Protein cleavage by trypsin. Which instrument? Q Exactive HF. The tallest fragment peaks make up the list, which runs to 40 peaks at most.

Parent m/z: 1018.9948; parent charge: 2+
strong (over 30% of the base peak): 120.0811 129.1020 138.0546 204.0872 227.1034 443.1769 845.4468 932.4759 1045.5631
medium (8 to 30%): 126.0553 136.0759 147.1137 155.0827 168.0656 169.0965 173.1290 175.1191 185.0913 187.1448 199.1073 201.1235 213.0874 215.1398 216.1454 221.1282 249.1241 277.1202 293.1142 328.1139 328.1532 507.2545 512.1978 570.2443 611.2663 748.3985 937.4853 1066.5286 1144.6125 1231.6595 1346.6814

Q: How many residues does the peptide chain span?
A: It has 20 residues.

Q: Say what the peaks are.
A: y9 = 845.4468; y11 = 1045.5631; y10 = 932.4759; internal DPET = 443.1769; immonium F = 120.0811; internal PE = 227.1034; internal LS = 201.1235; y1 = 175.1191; y5 = 507.2545; a2 = 221.1282; internal PE-CO = 199.1073; y13 = 1231.6595; internal LS-CO = 173.1290; y12 = 1144.6125; internal SP = 185.0913; internal PG = 155.0827; y8 = 748.3985; internal DP = 213.0874; y14 = 1346.6814; b2 = 249.1241

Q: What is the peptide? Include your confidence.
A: TFDPETDSVLSPGALSGTSR
Certainty: 99%

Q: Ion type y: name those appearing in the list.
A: y1, y5, y8, y9, y10, y11, y12, y13 and y14.

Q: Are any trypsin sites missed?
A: None were missed.